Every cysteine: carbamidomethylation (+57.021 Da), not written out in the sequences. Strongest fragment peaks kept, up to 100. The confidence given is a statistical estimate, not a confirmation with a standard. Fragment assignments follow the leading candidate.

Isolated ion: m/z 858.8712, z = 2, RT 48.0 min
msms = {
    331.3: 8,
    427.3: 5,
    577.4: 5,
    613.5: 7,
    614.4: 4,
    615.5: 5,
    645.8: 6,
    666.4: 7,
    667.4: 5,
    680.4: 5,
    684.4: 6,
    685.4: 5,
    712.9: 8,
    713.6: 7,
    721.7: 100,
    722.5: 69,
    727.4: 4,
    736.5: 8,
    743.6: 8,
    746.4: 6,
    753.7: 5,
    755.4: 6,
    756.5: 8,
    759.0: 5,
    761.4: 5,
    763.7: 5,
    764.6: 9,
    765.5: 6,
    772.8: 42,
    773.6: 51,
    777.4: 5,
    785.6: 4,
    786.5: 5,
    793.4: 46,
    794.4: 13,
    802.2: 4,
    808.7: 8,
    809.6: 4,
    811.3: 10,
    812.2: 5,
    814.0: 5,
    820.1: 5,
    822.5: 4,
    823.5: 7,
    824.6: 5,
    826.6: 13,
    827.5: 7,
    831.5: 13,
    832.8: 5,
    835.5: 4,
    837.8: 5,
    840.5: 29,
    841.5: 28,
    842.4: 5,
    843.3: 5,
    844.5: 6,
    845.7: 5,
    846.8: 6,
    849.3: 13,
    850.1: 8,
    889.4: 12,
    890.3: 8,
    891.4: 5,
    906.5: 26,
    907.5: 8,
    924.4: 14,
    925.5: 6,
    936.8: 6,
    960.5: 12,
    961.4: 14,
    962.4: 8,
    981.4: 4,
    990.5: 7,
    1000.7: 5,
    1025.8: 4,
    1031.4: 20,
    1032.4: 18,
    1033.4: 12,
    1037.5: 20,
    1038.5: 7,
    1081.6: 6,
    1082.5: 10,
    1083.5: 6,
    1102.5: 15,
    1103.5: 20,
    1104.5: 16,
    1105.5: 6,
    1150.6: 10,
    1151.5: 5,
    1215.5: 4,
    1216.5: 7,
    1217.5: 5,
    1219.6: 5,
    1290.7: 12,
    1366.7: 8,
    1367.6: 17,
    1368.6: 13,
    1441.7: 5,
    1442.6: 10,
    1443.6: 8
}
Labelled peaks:
- y4-18, 427.3
- b6, 680.4
- y6, 736.5
- y7, 793.4
- y7 isotope, 794.4
- b7, 811.3
- b7 isotope, 812.2
- prec-18^2, 850.1
- y8-17, 889.4
- y8-17 isotope, 890.3
- y8, 906.5
- y8 isotope, 907.5
- b8, 924.4
- b8 isotope, 925.5
- b9, 981.4
- y9, 1037.5
- y9 isotope, 1038.5
- y10, 1150.6
- y10 isotope, 1151.5
Putative peptide: YGGCELMLGCMAQAR
P(correct): 90%
Theoretical neutral mass: 1715.7252 Da
Precursor error: +1.5 ppm
Explained intensity: 20%
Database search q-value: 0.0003
Taxon: Chlamydomonas reinhardtii
Neutral mass: 1715.728 Da

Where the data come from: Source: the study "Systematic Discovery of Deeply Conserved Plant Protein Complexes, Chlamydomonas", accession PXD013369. The sample was sourced from Chlamydomonas reinhardtii. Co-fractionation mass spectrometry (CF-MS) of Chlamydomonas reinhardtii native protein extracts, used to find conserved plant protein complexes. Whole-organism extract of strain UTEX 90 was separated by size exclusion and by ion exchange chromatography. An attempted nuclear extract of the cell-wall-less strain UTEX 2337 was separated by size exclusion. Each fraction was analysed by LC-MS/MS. Sample details: run type: fraction series; material: whole cells; fraction: 50. Cleaved with trypsin. Frag. method: CID. Expect fragment mass errors of up to 0.5 m/z.